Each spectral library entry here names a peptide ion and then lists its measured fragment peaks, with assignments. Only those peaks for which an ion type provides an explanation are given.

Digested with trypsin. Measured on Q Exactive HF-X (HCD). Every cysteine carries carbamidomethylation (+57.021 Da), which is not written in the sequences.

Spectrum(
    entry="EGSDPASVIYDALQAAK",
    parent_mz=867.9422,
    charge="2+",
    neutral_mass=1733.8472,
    data=[
    (129.10, 130, "y1-H2O"),
    (141.10, 95, "internal PA-CO"),
    (147.11, 132, "y1"),
    (157.14, 115, "internal AL-CO"),
    (169.06, 86, "b2-H2O"),
    (169.10, 183, "internal PA"),
    (185.13, 78, "internal AL"),
    (187.07, 79, "b2"),
    (187.11, 69, "internal SV"),
    (200.14, 145, "y2-H2O"),
    (201.13, 75, "y2-NH3"),
    (218.15, 96, "y2"),
    (289.19, 156, "y3"),
    (355.20, 163, "internal PASV"),
    (371.12, 290, "b4-H2O"),
    (389.14, 242, "b4"),
    (417.25, 176, "y4"),
    (468.18, 360, "b5-H2O"),
    (468.29, 83, "internal PASVI"),
    (530.33, 97, "y5"),
    (539.22, 235, "b6-H2O"),
    (557.23, 195, "b6"),
    (601.38, 207, "y6"),
    (626.25, 110, "b7-H2O"),
    (644.26, 163, "b7"),
    (664.88, 84, "y13-H2O++"),
    (673.88, 328, "y13++"),
    (716.40, 248, "y7"),
    (725.32, 177, "b8-H2O"),
    (743.33, 181, "b8"),
    (856.42, 86, "b9"),
    (879.47, 726, "y8"),
    (992.55, 999, "y9"),
    (1091.62, 417, "y10"),
    (1178.66, 579, "y11"),
    (1249.69, 194, "y12"),
    (1346.75, 438, "y13")
]
)
Confidence: very strong